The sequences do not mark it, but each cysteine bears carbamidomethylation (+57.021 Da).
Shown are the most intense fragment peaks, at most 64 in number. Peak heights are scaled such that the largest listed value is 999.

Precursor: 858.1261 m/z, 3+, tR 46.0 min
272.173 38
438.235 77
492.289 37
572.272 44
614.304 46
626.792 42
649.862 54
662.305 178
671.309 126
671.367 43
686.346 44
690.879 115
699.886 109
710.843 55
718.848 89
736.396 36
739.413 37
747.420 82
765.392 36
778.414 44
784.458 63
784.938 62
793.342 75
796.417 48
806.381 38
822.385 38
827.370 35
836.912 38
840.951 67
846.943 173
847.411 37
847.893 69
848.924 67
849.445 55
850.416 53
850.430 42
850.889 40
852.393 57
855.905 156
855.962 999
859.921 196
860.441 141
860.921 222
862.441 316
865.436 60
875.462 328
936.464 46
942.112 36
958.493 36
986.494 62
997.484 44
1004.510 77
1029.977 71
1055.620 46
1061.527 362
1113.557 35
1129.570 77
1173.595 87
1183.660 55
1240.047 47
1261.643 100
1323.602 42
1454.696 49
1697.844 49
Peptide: KIEAGTAIGTIGAQSIGEPGTQMTLK
Match confidence: good
Also possible: none
Elemental formula: C110H190N30O38S
Monoisotopic mass: 2571.3578 Da
Cleavages seen: 11 of 25
Precursor neutral mass: 2571.356 Da
Residues whose order the peaks leave open: K1-A7, G9-I11, G12-A13, G20-Q22, M23-K26
Peak identities: 492.289 y4 | 778.414 y7 | 875.462 y8 | 438.235 y8++ | 1004.510 y9 | 1061.527 y10 | 1261.643 y12 | 671.367 b7 | 784.458 b8 | 1055.620 b11 | 1183.660 b13 | 699.886 b15++ | 784.938 b17++ | 849.445 b18++ | 986.494 y9-H2O | 686.346 y13-H2O++ | 690.879 b15-H2O++ | 747.420 b16-H2O++ | 840.951 b18-NH3++

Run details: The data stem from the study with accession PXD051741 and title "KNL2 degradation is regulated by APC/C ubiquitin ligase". Sample from Arabidopsis thaliana. The proteins were cleaved with trypsin. These spectra were measured on maXis.